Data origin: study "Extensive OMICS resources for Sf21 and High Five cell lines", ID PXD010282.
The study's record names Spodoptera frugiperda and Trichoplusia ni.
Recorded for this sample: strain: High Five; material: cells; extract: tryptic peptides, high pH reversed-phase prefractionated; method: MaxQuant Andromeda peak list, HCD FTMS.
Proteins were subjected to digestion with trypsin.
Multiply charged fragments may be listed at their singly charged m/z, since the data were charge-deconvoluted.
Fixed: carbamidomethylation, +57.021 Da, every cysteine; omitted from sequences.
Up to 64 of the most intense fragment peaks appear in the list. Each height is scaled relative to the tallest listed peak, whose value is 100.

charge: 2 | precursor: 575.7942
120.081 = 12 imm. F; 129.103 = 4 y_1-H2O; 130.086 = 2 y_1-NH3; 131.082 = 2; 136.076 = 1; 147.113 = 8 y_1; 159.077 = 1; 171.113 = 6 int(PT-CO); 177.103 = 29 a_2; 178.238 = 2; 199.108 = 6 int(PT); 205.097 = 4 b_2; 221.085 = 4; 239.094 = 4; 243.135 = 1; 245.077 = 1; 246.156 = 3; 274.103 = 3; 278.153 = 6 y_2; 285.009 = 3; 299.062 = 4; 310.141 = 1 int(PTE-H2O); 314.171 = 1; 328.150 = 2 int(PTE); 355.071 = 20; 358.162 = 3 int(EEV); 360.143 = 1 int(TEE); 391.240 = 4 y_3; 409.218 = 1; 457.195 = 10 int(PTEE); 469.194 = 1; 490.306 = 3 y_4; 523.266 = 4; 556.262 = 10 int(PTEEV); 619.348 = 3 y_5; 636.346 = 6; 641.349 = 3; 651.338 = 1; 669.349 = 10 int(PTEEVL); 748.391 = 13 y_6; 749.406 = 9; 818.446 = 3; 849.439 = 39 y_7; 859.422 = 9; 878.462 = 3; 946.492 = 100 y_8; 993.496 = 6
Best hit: GFPTEEVLMK (confidence 99%)
Monoisotopic mass: 1149.5740 Da | Intensity explained: 74% | Bond coverage: 8 of 9 | Protein match: Nuclear fragile X mental retardation-interacting protein 1 (LOC113506957, A0A7E5WXN6) | Location: 64-73 | Stretches of unproven order: G1-F2